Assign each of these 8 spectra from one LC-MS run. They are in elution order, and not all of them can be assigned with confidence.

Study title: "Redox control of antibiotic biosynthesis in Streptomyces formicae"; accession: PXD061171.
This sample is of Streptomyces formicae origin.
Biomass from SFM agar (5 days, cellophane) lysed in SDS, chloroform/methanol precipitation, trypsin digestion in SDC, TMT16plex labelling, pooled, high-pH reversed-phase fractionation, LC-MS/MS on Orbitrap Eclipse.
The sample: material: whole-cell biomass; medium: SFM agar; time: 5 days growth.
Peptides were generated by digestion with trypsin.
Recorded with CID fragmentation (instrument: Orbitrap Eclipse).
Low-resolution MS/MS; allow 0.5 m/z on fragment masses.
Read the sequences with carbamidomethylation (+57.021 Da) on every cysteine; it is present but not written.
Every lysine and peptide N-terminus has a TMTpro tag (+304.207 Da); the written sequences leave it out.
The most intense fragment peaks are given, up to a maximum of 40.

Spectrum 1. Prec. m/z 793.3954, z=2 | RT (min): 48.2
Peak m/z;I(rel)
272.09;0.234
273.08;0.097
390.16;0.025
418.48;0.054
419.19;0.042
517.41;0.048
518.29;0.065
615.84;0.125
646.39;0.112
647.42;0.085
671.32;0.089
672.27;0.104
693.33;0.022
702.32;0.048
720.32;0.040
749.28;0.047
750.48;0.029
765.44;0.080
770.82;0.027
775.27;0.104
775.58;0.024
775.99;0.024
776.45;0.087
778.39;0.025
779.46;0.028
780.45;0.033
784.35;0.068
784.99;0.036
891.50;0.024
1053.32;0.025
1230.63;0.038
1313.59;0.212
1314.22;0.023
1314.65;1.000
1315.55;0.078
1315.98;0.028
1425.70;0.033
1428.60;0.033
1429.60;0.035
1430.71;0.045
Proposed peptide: DVETAASGYDPR selected as M+1 (0.45)
Measured neutral mass: 1584.776 Da (M+1 peak)
Fragment matches: y2 (272.09), b4 (749.28), y7 (765.44), b6 (891.50), b10 (1313.59)

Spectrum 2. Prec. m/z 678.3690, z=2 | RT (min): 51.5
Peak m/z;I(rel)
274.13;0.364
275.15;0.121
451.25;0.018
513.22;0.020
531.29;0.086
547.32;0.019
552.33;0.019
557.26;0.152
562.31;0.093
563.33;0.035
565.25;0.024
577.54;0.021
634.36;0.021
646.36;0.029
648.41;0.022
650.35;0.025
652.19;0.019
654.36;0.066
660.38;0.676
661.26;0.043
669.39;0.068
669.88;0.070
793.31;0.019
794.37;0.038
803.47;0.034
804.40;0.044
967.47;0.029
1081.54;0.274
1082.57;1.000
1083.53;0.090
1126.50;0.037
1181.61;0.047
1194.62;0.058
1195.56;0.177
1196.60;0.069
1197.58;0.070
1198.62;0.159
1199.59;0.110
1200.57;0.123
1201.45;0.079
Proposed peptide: unidentified
Measured neutral mass: 1354.723 Da

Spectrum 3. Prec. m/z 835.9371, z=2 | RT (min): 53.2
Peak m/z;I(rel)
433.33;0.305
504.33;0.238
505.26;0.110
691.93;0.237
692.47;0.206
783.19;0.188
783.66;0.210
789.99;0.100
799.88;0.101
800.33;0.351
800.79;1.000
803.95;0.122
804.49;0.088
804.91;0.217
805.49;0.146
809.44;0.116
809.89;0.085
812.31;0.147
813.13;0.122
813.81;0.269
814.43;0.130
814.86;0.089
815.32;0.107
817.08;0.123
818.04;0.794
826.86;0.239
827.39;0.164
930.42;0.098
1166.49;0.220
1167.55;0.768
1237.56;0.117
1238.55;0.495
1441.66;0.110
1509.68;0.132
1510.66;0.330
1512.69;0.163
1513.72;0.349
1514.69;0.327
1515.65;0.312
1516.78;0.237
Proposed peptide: QAPTGVATGTCFR selected as M+1 (0.55)
Measured neutral mass: 1669.860 Da (M+1 peak)
Fragment matches: b1 (433.33), b2 (504.33), y7 (812.31), y11 (1166.49), y12 (1237.56)

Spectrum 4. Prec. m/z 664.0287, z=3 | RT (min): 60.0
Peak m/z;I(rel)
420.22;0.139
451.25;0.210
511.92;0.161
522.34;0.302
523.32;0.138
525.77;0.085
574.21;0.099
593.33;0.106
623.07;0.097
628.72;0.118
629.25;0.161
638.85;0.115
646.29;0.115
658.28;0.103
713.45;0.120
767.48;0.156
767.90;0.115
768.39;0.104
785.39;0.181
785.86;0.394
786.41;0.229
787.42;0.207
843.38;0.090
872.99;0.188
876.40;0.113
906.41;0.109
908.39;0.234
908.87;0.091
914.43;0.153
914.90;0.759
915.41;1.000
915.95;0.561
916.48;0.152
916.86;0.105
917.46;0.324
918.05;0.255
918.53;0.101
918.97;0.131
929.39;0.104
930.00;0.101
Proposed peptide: DLASANRDELSGPLAR selected as M+1 (0.55)
Measured neutral mass: 1989.064 Da (M+1 peak)
Fragment matches: b1 (420.22), b8++ (574.21), b9++ (638.85), y7 (713.45), b12++ (767.48), y15++ (785.86), b6 (876.40)

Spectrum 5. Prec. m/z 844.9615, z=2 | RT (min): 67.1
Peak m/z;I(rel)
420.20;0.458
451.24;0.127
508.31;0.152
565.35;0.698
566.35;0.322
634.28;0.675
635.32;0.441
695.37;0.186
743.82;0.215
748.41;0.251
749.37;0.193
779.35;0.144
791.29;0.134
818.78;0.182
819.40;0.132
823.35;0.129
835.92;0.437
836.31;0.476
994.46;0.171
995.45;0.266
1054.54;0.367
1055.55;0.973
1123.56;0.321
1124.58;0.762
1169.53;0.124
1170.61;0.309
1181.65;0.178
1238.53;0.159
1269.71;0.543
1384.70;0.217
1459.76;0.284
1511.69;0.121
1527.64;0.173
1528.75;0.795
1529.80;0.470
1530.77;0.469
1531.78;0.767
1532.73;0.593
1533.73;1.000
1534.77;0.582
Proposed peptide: DVDNVFEGGK selected as M+1 (0.85) / DVDN(+0.98)VFEGGK (0.15)
PTMs: only the fixed ones
Intensity explained: 29%
Organism: Streptomyces formicae
Measured neutral mass: 1687.908 Da (M+1 peak)
Fragment matches for the first candidate: b1 (420.20), y1 (451.24), y2 (508.31), y3 (565.35), y3 isotope (566.35), b3 (634.28), b4 (748.41), a5 (819.40), y5-H2O (823.35), parent-H2O++ (835.92), b6 (994.46), y7 (1054.54), b7 (1123.56), y8 (1169.53)

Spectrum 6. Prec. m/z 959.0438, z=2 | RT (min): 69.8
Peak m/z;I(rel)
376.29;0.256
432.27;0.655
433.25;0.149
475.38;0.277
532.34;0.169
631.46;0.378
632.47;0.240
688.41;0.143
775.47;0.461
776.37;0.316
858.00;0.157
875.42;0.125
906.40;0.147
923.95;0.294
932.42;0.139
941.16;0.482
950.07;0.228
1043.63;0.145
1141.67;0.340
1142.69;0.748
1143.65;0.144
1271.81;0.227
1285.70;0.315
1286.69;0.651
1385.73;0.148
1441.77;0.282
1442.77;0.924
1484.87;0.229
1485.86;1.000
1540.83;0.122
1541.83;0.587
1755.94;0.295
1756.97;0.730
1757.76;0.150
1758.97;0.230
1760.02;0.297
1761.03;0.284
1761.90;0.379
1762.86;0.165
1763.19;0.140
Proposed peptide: AVGVGSPGIVEVDGTVR selected as M+1 (0.99)
PTMs: only the fixed ones
Intensity explained: 33%
Organism: Streptomyces formicae
Measured neutral mass: 1916.073 Da (M+1 peak)
Fragment matches: b1 (376.29), y4 (432.27), y4 isotope (433.25), b2 (475.38), b3 (532.34), b4 (631.46), b5 (688.41), y7 or b6 (775.47), y11 (1141.67), y13 (1285.70), y15 (1441.77), b13 (1484.87), y16 (1540.83), b14 (1541.83)

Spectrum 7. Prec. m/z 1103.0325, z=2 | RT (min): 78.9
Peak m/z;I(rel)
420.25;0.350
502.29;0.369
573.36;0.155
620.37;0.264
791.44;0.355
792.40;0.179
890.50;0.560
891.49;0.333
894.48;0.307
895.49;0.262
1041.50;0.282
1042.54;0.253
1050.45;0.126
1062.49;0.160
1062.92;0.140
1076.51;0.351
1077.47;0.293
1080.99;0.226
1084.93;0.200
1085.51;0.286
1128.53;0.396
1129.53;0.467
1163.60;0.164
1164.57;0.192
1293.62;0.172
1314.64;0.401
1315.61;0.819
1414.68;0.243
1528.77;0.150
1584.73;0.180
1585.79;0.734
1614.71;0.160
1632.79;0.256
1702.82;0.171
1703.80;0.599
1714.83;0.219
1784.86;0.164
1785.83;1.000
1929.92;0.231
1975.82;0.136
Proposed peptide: DAEGNVWSFGTYAPETR selected as M+1 (0.60) / DAEGN(+0.98)VWSFGTYAPETR (0.40)
Organism: Streptomyces formicae
Measured neutral mass: 2204.050 Da (M+1 peak)
Fragment matches for the first candidate: b1 (420.25), y4 (502.29), y5 (573.36), b3 (620.37), b5 (791.44), b5 isotope (792.40), b6 (890.50), b6 isotope (891.49), y8 (894.48), y9 (1041.50), b7 (1076.51), b7 isotope (1077.47), y10 (1128.53), b8 (1163.60), b9-NH3 (1293.62), y11 (1314.64), y14 (1584.73), b12-NH3 (1614.71), b13 (1702.82), y16 (1784.86)

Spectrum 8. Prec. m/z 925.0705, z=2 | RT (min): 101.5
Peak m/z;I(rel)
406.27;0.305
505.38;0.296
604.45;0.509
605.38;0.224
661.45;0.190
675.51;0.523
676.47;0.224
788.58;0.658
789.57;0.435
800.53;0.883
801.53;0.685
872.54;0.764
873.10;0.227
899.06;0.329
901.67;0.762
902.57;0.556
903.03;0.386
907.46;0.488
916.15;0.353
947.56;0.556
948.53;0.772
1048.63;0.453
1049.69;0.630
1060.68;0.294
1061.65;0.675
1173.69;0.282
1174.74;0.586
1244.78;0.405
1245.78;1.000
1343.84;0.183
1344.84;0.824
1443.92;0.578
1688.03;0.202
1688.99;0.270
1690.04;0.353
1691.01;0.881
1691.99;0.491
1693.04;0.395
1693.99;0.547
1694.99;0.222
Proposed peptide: TVVALLFPAGTVTVR selected as M+1 (0.99)
PTMs: only the fixed ones
Intensity explained: 39%
Organism: Streptomyces formicae
Measured neutral mass: 1848.126 Da (M+1 peak)
Fragment matches: b1 (406.27), b2 (505.38), b3 (604.45), b3 isotope (605.38), b4 (675.51), b4 isotope (676.47), b5 (788.58), b5 isotope (789.57), y8 (800.53), b6 (901.67), b6 isotope (902.57), y9 (947.56), b7 (1048.63), y10 (1060.68), y11 (1173.69), y12 (1244.78), y13 (1343.84)